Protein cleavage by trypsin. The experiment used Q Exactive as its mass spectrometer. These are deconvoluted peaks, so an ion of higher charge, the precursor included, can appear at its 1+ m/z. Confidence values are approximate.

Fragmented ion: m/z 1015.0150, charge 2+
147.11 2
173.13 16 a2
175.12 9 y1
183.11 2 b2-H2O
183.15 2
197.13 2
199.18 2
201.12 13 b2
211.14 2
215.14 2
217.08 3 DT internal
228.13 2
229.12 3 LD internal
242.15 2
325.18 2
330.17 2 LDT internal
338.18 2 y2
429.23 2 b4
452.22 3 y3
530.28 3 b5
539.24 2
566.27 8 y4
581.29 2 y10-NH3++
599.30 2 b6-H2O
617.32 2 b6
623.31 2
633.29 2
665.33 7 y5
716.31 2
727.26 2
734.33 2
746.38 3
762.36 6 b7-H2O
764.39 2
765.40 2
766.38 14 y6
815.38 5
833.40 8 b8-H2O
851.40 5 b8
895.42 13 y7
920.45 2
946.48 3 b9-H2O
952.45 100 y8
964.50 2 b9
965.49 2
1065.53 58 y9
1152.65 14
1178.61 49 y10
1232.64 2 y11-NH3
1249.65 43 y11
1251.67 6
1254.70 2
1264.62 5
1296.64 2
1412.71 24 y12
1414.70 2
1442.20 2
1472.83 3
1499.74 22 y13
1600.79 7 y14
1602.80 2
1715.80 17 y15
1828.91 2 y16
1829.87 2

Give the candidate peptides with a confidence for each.
#1 TVLDTSYALIGETVNNYR [confident]

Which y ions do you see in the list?
y1, y2, y3, y4, y5, y6, y7, y8, y9, y10, y11, y12, y13, y14, y15 and y16.

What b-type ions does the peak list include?
b2, b4, b5, b6, b8 and b9.

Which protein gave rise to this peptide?
Centromere protein C (CENPC, Q03188), residues 379 to 396.

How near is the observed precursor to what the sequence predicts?
From the calculated m/z, 1015.0155, an error of -0.5 ppm follows.